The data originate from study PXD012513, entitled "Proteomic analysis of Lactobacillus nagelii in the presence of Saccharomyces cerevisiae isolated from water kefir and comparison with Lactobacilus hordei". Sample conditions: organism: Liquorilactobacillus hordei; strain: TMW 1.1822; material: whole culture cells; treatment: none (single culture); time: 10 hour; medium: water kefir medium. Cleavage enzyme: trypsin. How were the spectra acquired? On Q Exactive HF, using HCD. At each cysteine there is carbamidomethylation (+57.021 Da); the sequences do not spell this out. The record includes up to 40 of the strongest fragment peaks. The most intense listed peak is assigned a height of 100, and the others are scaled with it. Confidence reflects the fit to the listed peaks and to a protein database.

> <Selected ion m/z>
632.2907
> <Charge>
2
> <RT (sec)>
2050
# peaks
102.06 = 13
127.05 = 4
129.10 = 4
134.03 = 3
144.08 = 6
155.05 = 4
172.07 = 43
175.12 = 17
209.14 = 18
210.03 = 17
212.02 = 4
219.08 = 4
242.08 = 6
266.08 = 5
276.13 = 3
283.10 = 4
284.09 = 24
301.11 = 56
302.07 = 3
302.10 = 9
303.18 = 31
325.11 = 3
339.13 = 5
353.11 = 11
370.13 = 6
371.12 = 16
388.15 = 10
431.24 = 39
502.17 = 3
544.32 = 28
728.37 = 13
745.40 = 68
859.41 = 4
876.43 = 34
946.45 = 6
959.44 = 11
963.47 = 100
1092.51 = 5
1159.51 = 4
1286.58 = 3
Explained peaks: y1 175.12, y2 303.18, y3 431.24, y4 544.32, y6 745.40, y7 876.43, y8 963.47, y9 1092.51, b2 172.07, b3 301.11, b4 388.15, y6-NH3 728.37, y7-NH3 859.41, b2-NH3 155.05, b3-H2O 283.10, b3-NH3 284.09, b4-H2O 370.13, b4-NH3 371.12, b5-NH3 502.17, a2 144.08, SM internal 219.08, imm E 102.06
Candidate: NGESMNSLQQR
Posterior probability: 99%
Molecular formula: C48H82N18O20S
Calculated monoisotopic mass: 1262.5673 Da
Explained intensity: 81%
Protein: Histidine phosphatase (BSQ49_10835, A0A3S6QRA2)
Position in protein: 109-119
Taxon: Liquorilactobacillus hordei
Neutral mass: 1262.567 Da